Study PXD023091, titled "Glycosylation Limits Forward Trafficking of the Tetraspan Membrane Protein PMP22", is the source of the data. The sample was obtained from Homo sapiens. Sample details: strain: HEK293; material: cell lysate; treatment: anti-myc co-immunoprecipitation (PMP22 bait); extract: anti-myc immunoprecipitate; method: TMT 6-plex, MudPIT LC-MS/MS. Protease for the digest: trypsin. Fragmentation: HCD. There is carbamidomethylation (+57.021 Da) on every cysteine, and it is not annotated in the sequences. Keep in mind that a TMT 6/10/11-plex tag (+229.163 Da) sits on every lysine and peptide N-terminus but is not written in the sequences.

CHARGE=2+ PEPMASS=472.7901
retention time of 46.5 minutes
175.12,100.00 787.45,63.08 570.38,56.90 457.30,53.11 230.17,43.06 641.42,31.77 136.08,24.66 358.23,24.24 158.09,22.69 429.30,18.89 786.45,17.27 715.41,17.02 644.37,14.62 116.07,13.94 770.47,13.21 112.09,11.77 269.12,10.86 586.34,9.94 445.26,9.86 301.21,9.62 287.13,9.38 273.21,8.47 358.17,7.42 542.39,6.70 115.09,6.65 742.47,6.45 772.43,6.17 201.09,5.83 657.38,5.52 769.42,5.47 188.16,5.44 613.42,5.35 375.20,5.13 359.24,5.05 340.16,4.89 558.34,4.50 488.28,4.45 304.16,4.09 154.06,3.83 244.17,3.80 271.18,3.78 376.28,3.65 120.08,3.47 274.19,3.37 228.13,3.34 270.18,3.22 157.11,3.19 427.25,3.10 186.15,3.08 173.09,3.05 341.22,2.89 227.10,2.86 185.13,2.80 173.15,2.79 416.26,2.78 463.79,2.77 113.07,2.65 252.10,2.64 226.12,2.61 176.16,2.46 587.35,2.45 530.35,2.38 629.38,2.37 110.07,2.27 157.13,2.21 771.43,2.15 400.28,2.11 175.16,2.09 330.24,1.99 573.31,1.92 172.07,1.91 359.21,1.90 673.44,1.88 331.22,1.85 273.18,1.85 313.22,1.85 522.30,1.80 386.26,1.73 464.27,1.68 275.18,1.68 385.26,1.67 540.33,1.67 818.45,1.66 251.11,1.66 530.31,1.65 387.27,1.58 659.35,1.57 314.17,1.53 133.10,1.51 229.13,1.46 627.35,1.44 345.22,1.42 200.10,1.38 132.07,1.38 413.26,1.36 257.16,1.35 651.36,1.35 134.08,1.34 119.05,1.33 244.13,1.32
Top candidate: AGVLAER
Confidence: 99%
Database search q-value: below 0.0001 | Protein: Small ribosomal subunit protein mS26 (MRPS26, Q9BYN8) | Organism: Homo sapiens | Neutral mass: 943.566 Da | Order not shown by the fragments: none
Assignments:
m/z 112.09: imm(R-NH3)
m/z 157.11: y(1)-H2O
m/z 157.13: int(LA-CO)
m/z 158.09: y(1)-NH3
m/z 173.09: int(AE-CO)
m/z 175.12: y(1)
m/z 185.13: int(LA)
m/z 201.09: int(AE)
m/z 230.17: intact tag
m/z 270.18: int(GVL)
m/z 273.21: a(1)
m/z 287.13: y(2)-NH3
m/z 301.21: b(1)
m/z 304.16: y(2)
m/z 314.17: int(LAE)
m/z 330.24: a(2)
m/z 341.22: int(GVLA)
m/z 358.17: y(3)-NH3
m/z 358.23: b(2)
m/z 375.20: y(3)
m/z 429.30: a(3)
m/z 457.30: b(3)
m/z 463.79: parent-H2O 2+
m/z 488.28: y(4)
m/z 542.39: a(4)
m/z 570.38: b(4)
m/z 587.35: y(5)
m/z 613.42: a(5)
m/z 627.35: y(6)-NH3
m/z 641.42: b(5)
m/z 644.37: y(6)